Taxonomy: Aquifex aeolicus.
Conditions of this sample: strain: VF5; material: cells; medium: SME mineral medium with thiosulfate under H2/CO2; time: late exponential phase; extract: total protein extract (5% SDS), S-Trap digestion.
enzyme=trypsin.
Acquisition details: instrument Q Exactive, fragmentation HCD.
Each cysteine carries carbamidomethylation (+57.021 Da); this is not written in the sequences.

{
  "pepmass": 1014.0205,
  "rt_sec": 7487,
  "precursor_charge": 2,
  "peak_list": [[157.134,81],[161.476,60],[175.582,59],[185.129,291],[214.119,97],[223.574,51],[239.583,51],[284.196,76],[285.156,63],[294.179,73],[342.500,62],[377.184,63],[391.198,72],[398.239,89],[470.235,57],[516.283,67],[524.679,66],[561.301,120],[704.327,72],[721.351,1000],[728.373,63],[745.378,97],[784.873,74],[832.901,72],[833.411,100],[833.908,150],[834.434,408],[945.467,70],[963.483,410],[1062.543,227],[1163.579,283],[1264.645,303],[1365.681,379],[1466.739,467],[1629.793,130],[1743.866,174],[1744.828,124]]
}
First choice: IAVNYTTTTVELPSNEFK (99%)
Chemical formula: C91H143N21O31; Theoretical neutral mass: 2026.0259 Da; Precursor mass error: +0.3 ppm; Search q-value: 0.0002; Precursor neutral mass: 2026.026 Da; Residues the ladder does not order: I1-A2, P13-E16, F17-K18
Peak assignments:
- a2+, 157.134
- b2+, 185.129
- internal-VN, 214.119
- b3+, 284.196
- internal-AVN, 285.156
- y2+, 294.179
- internal-VNY, 377.184
- b4+, 398.239
- b5+, 561.301
- y6-NH3+, 704.327
- y6+, 721.351
- b7-H2O+, 745.378
- y7+, 834.434
- y8-H2O+, 945.467
- y8+, 963.483
- y9+, 1062.543
- y10+, 1163.579
- y11+, 1264.645
- y12+, 1365.681
- y13+, 1466.739
- y14+, 1629.793
- y15+, 1743.866